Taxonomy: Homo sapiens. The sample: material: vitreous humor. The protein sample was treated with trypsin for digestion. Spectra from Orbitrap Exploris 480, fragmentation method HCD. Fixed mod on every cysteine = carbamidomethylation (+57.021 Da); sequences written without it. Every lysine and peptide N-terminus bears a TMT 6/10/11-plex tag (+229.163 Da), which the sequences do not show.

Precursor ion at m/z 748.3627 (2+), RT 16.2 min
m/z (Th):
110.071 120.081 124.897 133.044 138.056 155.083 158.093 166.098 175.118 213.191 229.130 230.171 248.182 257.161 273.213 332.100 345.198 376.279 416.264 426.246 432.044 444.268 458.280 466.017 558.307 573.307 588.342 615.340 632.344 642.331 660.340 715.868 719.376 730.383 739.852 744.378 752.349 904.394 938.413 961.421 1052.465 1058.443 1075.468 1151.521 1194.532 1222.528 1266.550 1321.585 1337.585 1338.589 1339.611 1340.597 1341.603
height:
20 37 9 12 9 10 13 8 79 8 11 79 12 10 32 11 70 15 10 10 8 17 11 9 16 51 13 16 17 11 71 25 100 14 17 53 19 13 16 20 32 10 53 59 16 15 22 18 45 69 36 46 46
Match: DVNGECGNFVR - confident
Formula: C59[13C]4H99N18[15N]O21S
Error: +1.4 ppm
From protein: Semaphorin-3F (SEMA3F, Q13275)
Protein positions: 110-120
Species: Homo sapiens
Order not shown by the fragments: none
Assignments: 230.171 tag ion, 175.118 y1, 345.198 b1, 1151.521 y10, 1075.468 b8, 744.378 b5, 120.081 imm. F, 1052.465 y9, 961.421 b7, 752.349 y6, 1321.585 b10, 444.268 b2, 739.852 prec-NH3++, 615.340 b4, 558.307 b3, 1194.532 a9, 938.413 y8, 1222.528 b9, 904.394 b6, 158.093 y1-NH3, 133.044 imm. C(cam), 332.100 int. CGN, 257.161 y2-NH3, 1058.443 b8-NH3, 416.264 a2